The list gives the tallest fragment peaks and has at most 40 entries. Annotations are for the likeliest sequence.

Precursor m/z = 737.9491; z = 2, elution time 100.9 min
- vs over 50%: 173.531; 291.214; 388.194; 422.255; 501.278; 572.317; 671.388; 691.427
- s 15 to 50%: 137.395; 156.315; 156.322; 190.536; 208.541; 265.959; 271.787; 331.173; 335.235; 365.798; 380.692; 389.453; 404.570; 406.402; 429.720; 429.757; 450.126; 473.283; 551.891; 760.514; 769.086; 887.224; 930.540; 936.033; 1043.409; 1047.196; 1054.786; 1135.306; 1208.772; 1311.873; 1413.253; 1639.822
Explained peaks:
ion	m/z
y1	291.214
y2	422.255
y5	691.427
b2	331.173
b3	388.194
b4	501.278
b5	572.317
b6	671.388
a4	473.283
Proposed sequence: (itraq4)-ADGLAVIGVLMK(itraq4) (firm, 99%)
Modifications: an iTRAQ 4-plex tag on the N-terminus and an iTRAQ 4-plex tag on K12; Precursor mass error: +0.3 ppm; Bonds covered: 8 of 11; Species: Homo sapiens; Measured neutral mass: 1473.884 Da

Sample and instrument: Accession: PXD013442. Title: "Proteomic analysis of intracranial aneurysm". Derived from Homo sapiens. The sample: material: brain vessel tissue; groups in itraq mix: control and three intracranial aneurysm subgroups (pooled). The digesting enzyme was trypsin. Data were collected with HCD fragmentation on LTQ Orbitrap.